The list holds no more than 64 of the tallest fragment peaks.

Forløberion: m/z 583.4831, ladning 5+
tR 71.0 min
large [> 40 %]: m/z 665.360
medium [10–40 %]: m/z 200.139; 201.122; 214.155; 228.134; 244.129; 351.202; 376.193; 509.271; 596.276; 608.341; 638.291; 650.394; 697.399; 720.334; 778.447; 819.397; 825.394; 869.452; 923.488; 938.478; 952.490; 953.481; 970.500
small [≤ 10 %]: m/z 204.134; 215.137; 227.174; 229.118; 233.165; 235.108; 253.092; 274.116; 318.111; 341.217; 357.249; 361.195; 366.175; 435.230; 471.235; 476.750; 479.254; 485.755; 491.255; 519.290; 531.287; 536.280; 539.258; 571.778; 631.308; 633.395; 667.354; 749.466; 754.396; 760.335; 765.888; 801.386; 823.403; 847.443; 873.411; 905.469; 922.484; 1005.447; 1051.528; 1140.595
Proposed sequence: HDIIGEFKVPM[Carbamidomethyl]NTVDFGHVTEEWR - 0.25 or HDIIGEFK[Carbamidomethyl]VPMNTVDFGHVTEEWR - 0.05
Observed mass: 2912.379 Da
Ion assignments (top candidate): 253.09 = b2, 361.20 = y2, 366.18 = b3, 479.25 = b4, 536.28 = b5, 571.78 = y9-H2O 2+, 638.29 = y10 2+, 720.33 = y5, 801.39 = y6-H2O, 819.40 = y6, 922.48 = b8-H2O

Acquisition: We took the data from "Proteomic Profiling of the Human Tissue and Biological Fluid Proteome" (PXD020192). The sample originates from Homo sapiens. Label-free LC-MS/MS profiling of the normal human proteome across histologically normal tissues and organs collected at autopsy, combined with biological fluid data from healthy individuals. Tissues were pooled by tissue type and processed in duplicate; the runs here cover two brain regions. Experimental condition: material: frontal cortex; clinical group: normal. Proteolytic enzyme: trypsin. The fragmentation method was HCD, and the measurements were made on Q Exactive HF.